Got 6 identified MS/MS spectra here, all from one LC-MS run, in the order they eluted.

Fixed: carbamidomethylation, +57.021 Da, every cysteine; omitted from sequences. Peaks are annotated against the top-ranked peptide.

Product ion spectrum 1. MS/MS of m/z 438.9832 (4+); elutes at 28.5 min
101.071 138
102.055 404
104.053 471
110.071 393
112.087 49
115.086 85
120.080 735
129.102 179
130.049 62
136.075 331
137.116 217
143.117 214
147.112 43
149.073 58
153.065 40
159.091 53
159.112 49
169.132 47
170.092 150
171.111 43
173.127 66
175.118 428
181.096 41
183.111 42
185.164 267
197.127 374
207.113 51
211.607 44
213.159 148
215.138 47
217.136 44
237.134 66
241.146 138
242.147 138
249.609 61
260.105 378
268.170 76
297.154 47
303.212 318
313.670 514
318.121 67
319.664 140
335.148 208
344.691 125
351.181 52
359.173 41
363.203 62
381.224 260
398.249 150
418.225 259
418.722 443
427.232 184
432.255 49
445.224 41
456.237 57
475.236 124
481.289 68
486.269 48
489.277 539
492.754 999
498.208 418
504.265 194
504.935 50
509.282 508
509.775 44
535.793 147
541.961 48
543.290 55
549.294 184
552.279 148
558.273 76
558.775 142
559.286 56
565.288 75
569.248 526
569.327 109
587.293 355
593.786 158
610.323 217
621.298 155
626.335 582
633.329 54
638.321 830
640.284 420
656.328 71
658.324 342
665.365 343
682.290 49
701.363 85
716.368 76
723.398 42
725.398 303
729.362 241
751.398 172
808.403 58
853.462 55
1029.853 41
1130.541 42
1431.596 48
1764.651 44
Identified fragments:
| m/z | ion |
|---|---|
| 101.071 | imm Q |
| 102.055 | a1 |
| 104.053 | imm M |
| 110.071 | imm H |
| 112.087 | imm R-17 |
| 175.118 | y1 |
| 215.138 | a2 |
| 237.134 | internal VH |
| 260.105 | internal MQ |
| 303.212 | y2 |
| 313.670 | y5^2 |
| 319.664 | b5-18^2 |
| 359.173 | internal MQV |
| 363.203 | y6^2 |
| 381.224 | b3-18 |
| 398.249 | internal LRQ |
| 418.225 | y7-18^2 |
| 418.722 | y7-17^2 |
| 427.232 | y7^2 |
| 432.255 | y3 |
| 489.277 | y4 |
| 492.754 | y8^2 |
| 504.265 | y12^3 |
| 509.282 | b4-18 |
| 541.961 | y13^3 |
| 549.294 | y9^2 |
| 626.335 | y5 |
| 638.321 | b5-18 |
| 656.328 | b5 |
| 725.398 | y6 |
| 751.398 | b6-18 |
| 853.462 | y7 |
Best candidate: ELRQELMQVHGEKR
Est. probability: 99%
Calculated mass: 1751.9101 Da
Share of listed intensity explained: 50%

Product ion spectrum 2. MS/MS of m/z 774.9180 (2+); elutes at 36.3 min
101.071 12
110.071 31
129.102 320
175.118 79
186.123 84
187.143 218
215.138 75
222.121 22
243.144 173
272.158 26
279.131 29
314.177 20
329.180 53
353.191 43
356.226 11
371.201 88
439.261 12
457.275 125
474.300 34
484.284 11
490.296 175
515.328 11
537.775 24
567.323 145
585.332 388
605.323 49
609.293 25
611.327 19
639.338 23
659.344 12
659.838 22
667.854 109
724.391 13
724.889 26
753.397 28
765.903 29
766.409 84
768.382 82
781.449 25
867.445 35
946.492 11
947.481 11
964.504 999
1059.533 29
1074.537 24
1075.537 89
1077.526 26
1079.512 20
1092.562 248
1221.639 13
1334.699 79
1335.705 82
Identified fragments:
| m/z | ion |
|---|---|
| 101.071 | imm Q |
| 175.118 | y1 |
| 186.123 | internal GK |
| 187.143 | a2 |
| 215.138 | b2 |
| 243.144 | internal GGK |
| 272.158 | b3 |
| 329.180 | b4 |
| 356.226 | internal LGGK |
| 371.201 | internal GGKQ |
| 439.261 | b5-18 |
| 457.275 | b5 |
| 490.296 | y4 |
| 537.775 | y9-18^2 |
| 567.323 | b6-18 |
| 585.332 | b6 |
| 605.323 | y5 |
| 639.338 | y11^2 |
| 659.344 | y12-17^2 |
| 667.854 | y12^2 |
| 724.391 | y13^2 |
| 765.903 | parent-18^2 |
| 766.409 | parent-17^2 |
| 768.382 | y6 |
| 781.449 | b8 |
| 867.445 | y7 |
| 946.492 | y8-18 |
| 947.481 | y8-17 |
| 964.504 | y8 |
| 1059.533 | b10 |
| 1075.537 | y9-17 |
| 1092.562 | y9 |
| 1334.699 | y12 |
| 1335.705 | y12 M+1 |
Best candidate: TLGGKQPVYDTTIR
Est. probability: 99%
Calculated mass: 1547.8308 Da
Share of listed intensity explained: 84%

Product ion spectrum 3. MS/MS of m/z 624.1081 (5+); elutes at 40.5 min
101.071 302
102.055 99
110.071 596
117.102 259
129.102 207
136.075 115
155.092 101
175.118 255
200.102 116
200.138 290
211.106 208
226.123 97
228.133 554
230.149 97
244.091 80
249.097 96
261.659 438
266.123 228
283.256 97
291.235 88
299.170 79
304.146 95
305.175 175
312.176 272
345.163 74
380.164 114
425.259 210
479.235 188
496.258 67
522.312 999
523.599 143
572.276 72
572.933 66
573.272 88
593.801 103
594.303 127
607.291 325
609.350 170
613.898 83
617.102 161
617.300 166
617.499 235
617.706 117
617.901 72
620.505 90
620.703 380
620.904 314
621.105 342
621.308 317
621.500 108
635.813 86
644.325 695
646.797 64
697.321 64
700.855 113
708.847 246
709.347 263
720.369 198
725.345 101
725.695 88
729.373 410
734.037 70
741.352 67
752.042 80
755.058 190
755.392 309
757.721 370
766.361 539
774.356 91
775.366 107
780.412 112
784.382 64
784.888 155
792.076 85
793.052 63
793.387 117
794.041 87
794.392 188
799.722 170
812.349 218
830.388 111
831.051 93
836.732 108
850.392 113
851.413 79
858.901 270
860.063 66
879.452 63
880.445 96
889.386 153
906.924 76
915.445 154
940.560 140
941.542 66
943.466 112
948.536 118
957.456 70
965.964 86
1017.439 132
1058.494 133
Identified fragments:
| m/z | ion |
|---|---|
| 101.071 | imm Q |
| 102.055 | imm E |
| 110.071 | imm H |
| 136.075 | imm Y |
| 175.118 | y1 |
| 200.138 | internal VQ-28 |
| 228.133 | internal VQ |
| 230.149 | internal TK |
| 244.091 | internal DQ |
| 249.097 | b2-17 |
| 261.659 | y4^2 |
| 266.123 | b2 |
| 299.170 | internal QGL |
| 304.146 | b5^2 |
| 305.175 | y5^2 |
| 312.176 | y2 |
| 380.164 | b3 |
| 425.259 | y3 |
| 479.235 | b4 |
| 522.312 | y4 |
| 572.933 | b15^3 |
| 573.272 | b15^3 M+1 |
| 593.801 | y10^2 |
| 594.303 | y10^2 M+1 |
| 607.291 | b5 |
| 609.350 | y5 |
| 620.505 | parent-18^5 |
| 620.703 | parent-17^5 |
| 620.904 | parent-17^5 M+1 |
| 621.105 | parent-17^5 M+2 |
| 621.308 | parent-17^5 M+3 |
| 635.813 | b11-17^2 |
| 644.325 | b11^2 |
| 697.321 | internal PREGQE |
| 700.855 | y12^2 |
| 708.847 | b12^2 |
| 709.347 | b12^2 M+1 |
| 720.369 | b6 |
| 725.345 | b19^3 |
| 729.373 | y13^2 |
| 766.361 | b13^2 |
| 780.412 | y7 |
| 784.888 | y14-17^2 |
| 799.722 | y21^3 |
| 830.388 | b14^2 |
| 836.732 | b22^3 |
| 850.392 | b15-17^2 |
| 858.901 | b15^2 |
| 906.924 | b16-17^2 |
| 915.445 | b16^2 |
| 943.466 | y8 |
| 957.456 | b17-17^2 |
| 965.964 | b17^2 |
| 1058.494 | y9 |
Best candidate: HQNVQLPREGQEDQGLTKDYGNSPLHR
Est. probability: 99%
Calculated mass: 3115.5184 Da
Share of listed intensity explained: 68%

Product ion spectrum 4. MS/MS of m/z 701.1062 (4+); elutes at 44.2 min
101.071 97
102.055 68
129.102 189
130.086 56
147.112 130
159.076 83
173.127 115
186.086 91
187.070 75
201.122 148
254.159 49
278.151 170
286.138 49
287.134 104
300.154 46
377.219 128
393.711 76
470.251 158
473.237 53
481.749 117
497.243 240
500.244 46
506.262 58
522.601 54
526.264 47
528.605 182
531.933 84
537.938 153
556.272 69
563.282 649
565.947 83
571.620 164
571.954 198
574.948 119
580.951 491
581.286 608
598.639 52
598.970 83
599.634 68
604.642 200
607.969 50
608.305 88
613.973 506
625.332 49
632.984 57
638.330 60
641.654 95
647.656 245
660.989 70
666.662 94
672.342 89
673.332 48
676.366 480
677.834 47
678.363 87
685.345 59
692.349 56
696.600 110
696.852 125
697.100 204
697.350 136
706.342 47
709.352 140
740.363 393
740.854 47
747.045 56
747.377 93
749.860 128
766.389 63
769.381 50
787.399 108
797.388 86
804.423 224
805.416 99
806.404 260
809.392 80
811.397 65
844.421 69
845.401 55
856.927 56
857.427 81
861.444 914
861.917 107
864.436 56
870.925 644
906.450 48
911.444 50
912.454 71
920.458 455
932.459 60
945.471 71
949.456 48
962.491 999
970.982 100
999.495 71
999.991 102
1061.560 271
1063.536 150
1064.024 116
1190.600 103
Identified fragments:
| m/z | ion |
|---|---|
| 101.071 | imm Q |
| 102.055 | imm E |
| 129.102 | y1-18 |
| 130.086 | y1-17 |
| 147.112 | y1 |
| 159.076 | internal TG |
| 173.127 | internal SL-28 |
| 186.086 | internal GQ |
| 187.070 | internal DA |
| 201.122 | internal SL |
| 254.159 | b2 |
| 278.151 | y2 |
| 286.138 | internal GEV |
| 287.134 | internal TGQ |
| 300.154 | internal LGE |
| 377.219 | y3 |
| 393.711 | y7-18^2 |
| 470.251 | b8^2 |
| 473.237 | y9-17^2 |
| 481.749 | y9^2 |
| 497.243 | b4 |
| 500.244 | b14^3 |
| 506.262 | y4 |
| 537.938 | b15^3 |
| 556.272 | b10^2 |
| 563.282 | y5 |
| 580.951 | b16^3 |
| 581.286 | b16^3 M+1 |
| 608.305 | b5-17 |
| 613.973 | b17^3 |
| 625.332 | b5 |
| 647.656 | b18^3 |
| 666.662 | b19^3 |
| 676.366 | y6 |
| 677.834 | b12^2 |
| 696.600 | parent-18^4 |
| 696.852 | parent-17^4 |
| 697.100 | parent-17^4 M+1 |
| 697.350 | parent-17^4 M+2 |
| 706.342 | b13^2 |
| 709.352 | b20^3 |
| 740.363 | b6 |
| 740.854 | b14-18^2 |
| 747.045 | b21^3 |
| 747.377 | b21^3 M+1 |
| 749.860 | b14^2 |
| 787.399 | y7-17 |
| 804.423 | y7 |
| 806.404 | b15^2 |
| 811.397 | b7 |
| 844.421 | y8-17 |
| 861.444 | y8 |
| 861.917 | b16-18^2 |
| 870.925 | b16^2 |
| 911.444 | b17-18^2 |
| 920.458 | b17^2 |
| 945.471 | y9-17 |
| 962.491 | y9 |
| 970.982 | b18^2 |
| 999.495 | b19^2 |
| 999.991 | b19^2 M+1 |
| 1061.560 | y10 |
| 1190.600 | y11 |
Best candidate: RPQDKDAKGDKDGSLEVTGQLGEVMK
Est. probability: 99%
Calculated mass: 2800.4025 Da
Share of listed intensity explained: 79%

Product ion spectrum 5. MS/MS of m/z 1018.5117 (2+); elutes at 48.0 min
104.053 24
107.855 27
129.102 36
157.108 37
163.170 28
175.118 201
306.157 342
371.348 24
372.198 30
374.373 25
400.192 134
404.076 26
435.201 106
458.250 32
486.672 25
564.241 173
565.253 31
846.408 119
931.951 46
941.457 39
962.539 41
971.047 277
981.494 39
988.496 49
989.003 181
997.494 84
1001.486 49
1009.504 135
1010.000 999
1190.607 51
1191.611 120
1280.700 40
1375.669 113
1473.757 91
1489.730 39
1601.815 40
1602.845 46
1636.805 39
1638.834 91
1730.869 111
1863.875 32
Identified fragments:
| m/z | ion |
|---|---|
| 104.053 | imm M |
| 157.108 | y1-18 |
| 175.118 | y1 |
| 306.157 | y2 |
| 372.198 | a3 |
| 400.192 | b3 |
| 435.201 | y3 |
| 564.241 | y4 |
| 846.408 | b7 |
| 931.951 | y15-17^2 |
| 1009.504 | parent-18^2 |
| 1010.000 | parent-17^2 |
| 1190.607 | y9 |
| 1601.815 | b13 |
| 1636.805 | y13 |
| 1730.869 | b14 |
Best candidate: RNEFLGELQKKEEEMR
Est. probability: 90%
Calculated mass: 2035.0157 Da
Share of listed intensity explained: 62%

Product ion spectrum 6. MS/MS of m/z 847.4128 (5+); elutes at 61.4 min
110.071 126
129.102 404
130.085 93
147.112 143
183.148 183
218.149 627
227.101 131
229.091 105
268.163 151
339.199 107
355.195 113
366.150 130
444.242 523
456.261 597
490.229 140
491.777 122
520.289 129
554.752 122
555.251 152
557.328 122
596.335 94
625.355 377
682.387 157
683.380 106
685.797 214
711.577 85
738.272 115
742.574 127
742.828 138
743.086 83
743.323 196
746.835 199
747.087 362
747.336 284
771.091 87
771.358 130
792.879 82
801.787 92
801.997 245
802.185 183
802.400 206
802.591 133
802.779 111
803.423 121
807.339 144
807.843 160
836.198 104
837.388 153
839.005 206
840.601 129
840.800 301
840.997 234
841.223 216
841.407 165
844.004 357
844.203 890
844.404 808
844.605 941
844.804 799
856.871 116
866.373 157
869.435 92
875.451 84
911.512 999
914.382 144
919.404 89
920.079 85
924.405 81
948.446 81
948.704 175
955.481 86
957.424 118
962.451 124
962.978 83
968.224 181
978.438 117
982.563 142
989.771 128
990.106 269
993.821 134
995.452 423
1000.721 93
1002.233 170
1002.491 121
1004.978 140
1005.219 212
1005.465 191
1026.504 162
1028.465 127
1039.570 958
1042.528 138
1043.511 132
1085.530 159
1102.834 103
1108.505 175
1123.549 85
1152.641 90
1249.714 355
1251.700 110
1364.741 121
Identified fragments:
| m/z | ion |
|---|---|
| 110.071 | imm H |
| 129.102 | y1-18 |
| 130.085 | y1-17 |
| 147.112 | y1 |
| 218.149 | y2 |
| 227.101 | internal PE |
| 229.091 | b2 |
| 268.163 | internal PLG |
| 339.199 | internal PLGA |
| 355.195 | internal PEK |
| 366.150 | b3 |
| 444.242 | y4 |
| 456.261 | y8^2 |
| 490.229 | b8^2 |
| 491.777 | y9^2 |
| 520.289 | y10^2 |
| 554.752 | b9^2 |
| 555.251 | b9^2 M+1 |
| 557.328 | y5 |
| 625.355 | y12^2 |
| 682.387 | y13^2 |
| 685.797 | b11^2 |
| 738.272 | b6 |
| 742.828 | b12^2 |
| 743.323 | b12^2 M+1 |
| 803.423 | y15-17^2 |
| 807.339 | b13^2 |
| 807.843 | b13^2 M+1 |
| 844.004 | parent-17^5 |
| 844.203 | parent-17^5 M+1 |
| 844.404 | parent-17^5 M+2 |
| 844.605 | parent-17^5 M+3 |
| 856.871 | b14^2 |
| 866.373 | b7 |
| 911.512 | y8 |
| 914.382 | b15^2 |
| 924.405 | b23^3 |
| 957.424 | b24^3 |
| 978.438 | b16^2 |
| 982.563 | y9 |
| 995.452 | b25^3 |
| 1039.570 | y10 |
| 1042.528 | y28^3 |
| 1085.530 | y29^3 |
| 1108.505 | b9 |
| 1152.641 | y11 |
| 1249.714 | y12 |
Best candidate: NNHQEDKIEFDNEVDKVKQDANCVNPLGAPEKLPEAK
Est. probability: 99%
Calculated mass: 4232.0444 Da
Share of listed intensity explained: 60%

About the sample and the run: Material from Homo sapiens was analysed. The sample: extract: whole proteome; method: triplex SILAC (light/medium/heavy), basic reversed-phase fractionation, Q Exactive; silac mix: light lenalidomide 1 uM, medium lenalidomide 10 uM, heavy DMSO; fraction: 22. Digestion enzyme: trypsin. The peptide ions were fragmented by HCD.